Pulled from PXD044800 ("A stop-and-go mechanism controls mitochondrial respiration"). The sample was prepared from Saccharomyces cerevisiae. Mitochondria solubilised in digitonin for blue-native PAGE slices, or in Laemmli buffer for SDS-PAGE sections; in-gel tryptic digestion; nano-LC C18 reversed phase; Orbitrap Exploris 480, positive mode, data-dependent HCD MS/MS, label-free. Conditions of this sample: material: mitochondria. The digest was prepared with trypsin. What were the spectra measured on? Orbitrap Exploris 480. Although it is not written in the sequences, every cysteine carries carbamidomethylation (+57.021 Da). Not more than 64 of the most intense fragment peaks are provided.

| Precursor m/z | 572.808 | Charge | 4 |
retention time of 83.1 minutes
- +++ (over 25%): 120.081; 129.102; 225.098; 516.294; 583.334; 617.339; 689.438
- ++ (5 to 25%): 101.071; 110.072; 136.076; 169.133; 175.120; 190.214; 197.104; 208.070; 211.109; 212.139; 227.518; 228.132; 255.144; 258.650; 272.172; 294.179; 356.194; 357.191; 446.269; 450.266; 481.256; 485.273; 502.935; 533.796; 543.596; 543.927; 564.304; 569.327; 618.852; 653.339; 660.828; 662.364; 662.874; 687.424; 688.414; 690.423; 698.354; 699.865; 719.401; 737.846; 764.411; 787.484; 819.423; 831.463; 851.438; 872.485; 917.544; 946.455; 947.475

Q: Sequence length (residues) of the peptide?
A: The peptide is 21 residues long.

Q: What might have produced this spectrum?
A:
- KTVSKAQEPPVASNSFTPFPR 99%

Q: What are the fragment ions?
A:
516.294: y4
120.081: imm(F)
617.339: y5
583.334: b11++
618.852: b12++
764.411: y6
872.485: b8
485.273: b9++
258.650: y4++
272.172: y2
101.071: imm(Q)
175.120: y1
662.364: b13++
533.796: b10++
255.144: y2-NH3
947.475: y8-H2O
851.438: y7
212.139: b2-H2O
699.865: y13-H2O++

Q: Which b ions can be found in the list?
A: b8, b9, b10, b11, b12 and b13.

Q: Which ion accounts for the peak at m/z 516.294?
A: The peak at m/z 516.294 is assigned to y4, which represents the last 4 residues (PFPR), charge 1+.

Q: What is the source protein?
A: Dihydrolipoyllysine-residue succinyltransferase component of 2-oxoglutarate dehydrogenase complex, mitochondrial (KGD2, P19262), residues 213 to 233.

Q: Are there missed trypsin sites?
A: Yes: after K1 and K5 (2 in all).